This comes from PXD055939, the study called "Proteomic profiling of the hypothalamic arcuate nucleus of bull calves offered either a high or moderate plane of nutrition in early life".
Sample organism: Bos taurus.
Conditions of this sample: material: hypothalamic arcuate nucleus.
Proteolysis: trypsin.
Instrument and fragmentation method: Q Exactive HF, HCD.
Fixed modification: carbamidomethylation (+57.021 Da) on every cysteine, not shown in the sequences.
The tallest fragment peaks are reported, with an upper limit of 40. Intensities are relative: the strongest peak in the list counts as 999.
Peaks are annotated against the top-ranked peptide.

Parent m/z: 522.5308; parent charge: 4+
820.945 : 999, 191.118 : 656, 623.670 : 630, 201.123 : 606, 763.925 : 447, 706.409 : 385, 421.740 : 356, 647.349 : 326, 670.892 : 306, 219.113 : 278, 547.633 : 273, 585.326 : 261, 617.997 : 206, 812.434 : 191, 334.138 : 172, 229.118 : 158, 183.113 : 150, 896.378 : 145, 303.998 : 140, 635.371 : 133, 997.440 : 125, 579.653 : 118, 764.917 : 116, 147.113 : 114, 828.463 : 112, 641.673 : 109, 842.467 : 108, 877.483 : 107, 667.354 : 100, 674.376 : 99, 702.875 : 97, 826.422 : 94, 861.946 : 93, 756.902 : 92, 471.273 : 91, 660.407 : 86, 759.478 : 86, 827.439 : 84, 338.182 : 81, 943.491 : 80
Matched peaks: [(147.113, "y(1)"), (635.371, "y(11)²⁺"), (670.892, "y(12)²⁺"), (706.409, "y(13)²⁺"), (471.273, "y(13)³⁺"), (763.925, "y(14)²⁺"), (820.945, "y(15)²⁺"), (547.633, "y(15)³⁺"), (877.483, "y(16)²⁺"), (585.326, "y(16)³⁺"), (623.670, "y(17)³⁺"), (647.349, "y(18)³⁺"), (219.113, "b(2)"), (334.138, "b(3)"), (201.123, "y(2)-NH3"), (812.434, "y(15)-NH3²⁺"), (191.118, "a(2)"), (229.118, "int. DL")]
Interpretation: FADLNDAAARNAELLRQAK
Posterior probability: 0.99
PTMs: none; Molecular formula: C89H147N29O29; Theoretical neutral mass: 2086.0919 Da; Mass error: +1.0 ppm; Cleavages seen: 9 of 18; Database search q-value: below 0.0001; From protein: Glial fibrillary acidic protein (GFAP, Q28115); Residues: 257-275; Order not shown by the fragments: A9-A18